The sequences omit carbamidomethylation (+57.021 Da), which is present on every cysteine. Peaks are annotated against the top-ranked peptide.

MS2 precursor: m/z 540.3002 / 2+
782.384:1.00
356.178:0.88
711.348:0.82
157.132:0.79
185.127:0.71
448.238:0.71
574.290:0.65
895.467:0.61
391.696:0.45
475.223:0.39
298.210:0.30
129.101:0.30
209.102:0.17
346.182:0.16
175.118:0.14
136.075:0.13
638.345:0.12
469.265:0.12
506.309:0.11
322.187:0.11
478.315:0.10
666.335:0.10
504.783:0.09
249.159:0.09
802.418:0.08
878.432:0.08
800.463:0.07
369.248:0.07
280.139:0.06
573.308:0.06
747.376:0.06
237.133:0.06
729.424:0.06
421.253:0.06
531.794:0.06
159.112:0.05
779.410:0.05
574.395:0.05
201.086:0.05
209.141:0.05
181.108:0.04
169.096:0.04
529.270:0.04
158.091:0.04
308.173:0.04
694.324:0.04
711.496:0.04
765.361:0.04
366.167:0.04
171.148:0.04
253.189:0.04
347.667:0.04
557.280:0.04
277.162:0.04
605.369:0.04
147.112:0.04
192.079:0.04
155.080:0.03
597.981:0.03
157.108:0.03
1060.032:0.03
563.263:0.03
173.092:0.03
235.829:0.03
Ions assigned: 175.118: y(1); 346.182: y(3); 475.223: y(4); 574.290: y(5); 711.348: y(6); 356.178: y(6)^2; 782.384: y(7); 391.696: y(7)^2; 895.467: y(8); 448.238: y(8)^2; 504.783: y(9)^2; 185.127: b(2); 298.210: b(3); 369.248: b(4); 506.309: b(5); 605.369: b(6); 157.108: y(1)-18; 158.091: y(1)-17; 694.324: y(6)-17; 347.667: y(6)-17^2; 765.361: y(7)-17; 157.132: a(2); 181.108: int AH-28; 209.102: int AH; 237.133: int HV; 322.187: int IAH; 421.253: int IAHV
First choice: AIIAHVEGNR (secure)
PTMs: none
Elemental formula: C46H78N16O14
Monoisotopic mass: 1078.5883 Da
Share of listed intensity explained: 78%
Backbone bonds with an ion: 8 of 9
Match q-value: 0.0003
Observed mass: 1078.586 Da

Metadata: The proteins had been digested by trypsin. The spectra come from Orbitrap Exploris 480, and fragmentation was by HCD.